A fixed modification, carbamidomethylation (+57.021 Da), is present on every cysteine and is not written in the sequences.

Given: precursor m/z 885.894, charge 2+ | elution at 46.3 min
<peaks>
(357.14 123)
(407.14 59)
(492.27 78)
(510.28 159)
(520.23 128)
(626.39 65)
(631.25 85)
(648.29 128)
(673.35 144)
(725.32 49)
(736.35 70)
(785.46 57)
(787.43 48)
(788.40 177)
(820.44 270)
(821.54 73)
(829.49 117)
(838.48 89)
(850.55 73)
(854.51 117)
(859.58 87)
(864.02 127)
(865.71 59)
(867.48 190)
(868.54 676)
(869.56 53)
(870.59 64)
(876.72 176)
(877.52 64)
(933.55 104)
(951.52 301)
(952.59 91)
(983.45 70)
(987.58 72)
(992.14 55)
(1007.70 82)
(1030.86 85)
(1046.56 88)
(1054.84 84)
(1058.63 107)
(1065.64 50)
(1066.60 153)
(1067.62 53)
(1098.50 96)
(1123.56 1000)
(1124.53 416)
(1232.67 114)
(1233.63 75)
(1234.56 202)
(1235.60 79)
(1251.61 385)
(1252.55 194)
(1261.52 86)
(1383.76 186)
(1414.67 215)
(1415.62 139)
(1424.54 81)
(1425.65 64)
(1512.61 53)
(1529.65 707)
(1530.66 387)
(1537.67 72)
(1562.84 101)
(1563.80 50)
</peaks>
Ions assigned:
ion	m/z
y_4	510.28
y_5	673.35
y_6	788.40
y_7	951.52
y_8	1066.60
y_9	1123.56
y_10	1251.61
y_10 2+	626.39
y_11	1414.67
y_12	1529.65
y_13 2+	829.49
b_3	357.14
b_4	520.23
b_5	648.29
b_7	820.44
b_8	983.45
b_9	1098.50
b_10	1261.52
b_11	1424.54
b_12	1537.67
y_7-H2O	933.55
y_10-NH3	1234.56
y_12-NH3	1512.61
b_5-NH3	631.25
p-H2O 2+	876.72
b_7 isotope	821.54
y_7 isotope	952.59
y_8 isotope	1067.62
y_9 isotope	1124.53
y_10-NH3 isotope	1235.60
y_10 isotope	1252.55
y_11 isotope	1415.62
b_11 isotope	1425.65
y_12 isotope	1530.66
Interpretation: LQDYQGDYDYYLSK
Confidence in the match: very strong
Chemical formula: C81H111N17O28 | Cleavages seen: 12 of 13 | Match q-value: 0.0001 | From protein: ABC transporter domain-containing protein (CHLRE_08g372250v5, A0A2K3DH98) | Protein positions: 638-651 | Taxon: Chlamydomonas reinhardtii

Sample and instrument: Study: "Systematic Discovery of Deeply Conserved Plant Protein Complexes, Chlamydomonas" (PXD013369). This one is from Chlamydomonas reinhardtii. Protein digestion was performed with trypsin. Tandem mass spectra were obtained by CID. MS2 resolution: low (0.5 m/z tolerance).